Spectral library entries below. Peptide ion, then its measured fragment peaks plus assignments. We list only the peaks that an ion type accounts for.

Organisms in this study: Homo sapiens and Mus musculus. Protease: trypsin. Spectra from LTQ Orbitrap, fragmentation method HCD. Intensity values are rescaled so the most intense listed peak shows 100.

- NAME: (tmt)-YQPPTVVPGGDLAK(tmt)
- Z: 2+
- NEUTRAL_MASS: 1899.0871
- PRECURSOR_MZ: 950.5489
171.112:4 = internal PT-CO
181.097:9 = internal PT-H2O
199.107:7 = internal PT
230.170:100 = tag ion
280.165:8 = internal PTV-H2O
296.160:9 = internal PPT
298.175:7 = internal PTV
327.129:11 = internal PGGD
365.238:29 = a1
376.275:30 = y1
393.233:68 = b1
395.228:24 = internal PPTV
397.244:3 = internal PTVV
440.213:3 = internal PGGDL
447.312:16 = y2
493.296:27 = y8 2+
511.250:3 = internal PGGDLA
521.291:65 = b2
560.396:27 = y3
618.344:4 = b3
732.446:4 = y5
789.463:7 = y6
798.435:3 = b5-H2O
816.443:7 = b5
868.506:4 = y7-H2O
886.517:74 = y7
915.511:9 = b6
985.586:9 = y8
1014.579:4 = b7
1282.751:5 = y11
1379.806:5 = y12
Probability correct: 99%

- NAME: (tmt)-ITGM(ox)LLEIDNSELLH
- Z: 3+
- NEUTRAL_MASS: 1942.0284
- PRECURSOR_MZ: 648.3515
110.071:25 = H immonium
156.077:75 = y1
202.082:9 = internal NS
215.139:14 = internal LE-CO
217.082:7 = internal SE
230.077:10 = internal DN
230.170:54 = tag ion
243.134:14 = internal LE
251.150:7 = y2-H2O
269.160:29 = y2
315.259:9 = a1
330.166:6 = internal SEL
331.124:7 = internal NSE
343.254:20 = b1
382.245:10 = y3
444.208:8 = internal NSEL
444.302:11 = b2
446.151:11 = internal DNSE
501.323:95 = b3
584.360:46 = b4-CH4SO
598.318:6 = y5
697.443:31 = b5-CH4SO
712.360:7 = y6
733.446:27 = a5
761.442:100 = b5
810.527:13 = b6-CH4SO
827.388:14 = y7
874.525:11 = b6
939.570:15 = b7-CH4SO
940.471:7 = y8
1003.567:18 = b7
1069.513:6 = y9
Probability correct: 99%

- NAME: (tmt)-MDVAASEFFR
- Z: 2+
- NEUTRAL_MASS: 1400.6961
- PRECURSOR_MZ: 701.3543
120.081:71 = F immonium
158.092:17 = y1-NH3
175.119:56 = y1
217.081:6 = internal SE
230.170:100 = tag ion
267.149:12 = internal FF-CO
286.139:5 = internal DVA
295.144:6 = internal FF
305.160:22 = y2-NH3
322.187:8 = y2
333.216:11 = a1
361.210:12 = b1
364.150:6 = internal SEF
452.229:12 = y3-NH3
469.255:26 = y3
476.237:67 = b2
575.305:28 = b3
646.342:39 = b4
685.328:7 = y5
717.379:29 = b5
756.366:10 = y6
786.401:17 = b6-H2O
804.411:23 = b6
827.403:17 = y7
905.458:12 = a7
915.443:14 = b7-H2O
926.471:62 = y8
933.453:40 = b7
1041.497:21 = y9
1080.521:11 = b8
Probability correct: 99%